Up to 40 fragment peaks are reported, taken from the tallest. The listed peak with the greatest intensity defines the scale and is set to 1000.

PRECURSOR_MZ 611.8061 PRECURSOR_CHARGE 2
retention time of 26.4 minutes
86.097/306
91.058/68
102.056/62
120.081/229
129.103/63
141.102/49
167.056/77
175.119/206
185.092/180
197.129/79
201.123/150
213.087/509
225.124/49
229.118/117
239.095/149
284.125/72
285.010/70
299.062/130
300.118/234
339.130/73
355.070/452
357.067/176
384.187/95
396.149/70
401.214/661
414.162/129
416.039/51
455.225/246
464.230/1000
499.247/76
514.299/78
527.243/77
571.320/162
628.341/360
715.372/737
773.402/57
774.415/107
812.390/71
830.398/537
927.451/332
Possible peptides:
- [Gln->pyro-Glu]-QIAPDSGGLPER - 99%
Modified residues: cyclisation to pyroglutamate on the N-terminus; Elemental formula: C52H83N15O19; Mass error: -1.1 ppm; Source protein: Far upstream element-binding protein 1 (FUBP1, Q96AE4)
Annotated peaks:
86.10,imm(L/I)
102.06,imm(E)
175.12,y1
185.09,PD-CO internal
197.13,a2
213.09,PD internal
225.12,b2
284.13,APD internal
300.12,PDS internal
384.19,y3-NH3
401.21,y3
414.16,PDSGG internal
455.23,y9-H2O 2+
464.23,y9 2+
514.30,y4
527.24,PDSGGL internal
571.32,y5
628.34,y6
715.37,y7
812.39,y8-H2O
830.40,y8
927.45,y9

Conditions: Organism of origin: Homo sapiens. Sample conditions: run type: fraction series; strain: Hep3B; material: cells; health: hepatocellular carcinoma; method: Q Exactive, data-dependent LC-MS/MS; fraction: fraction 20. Fragmentation mode: HCD.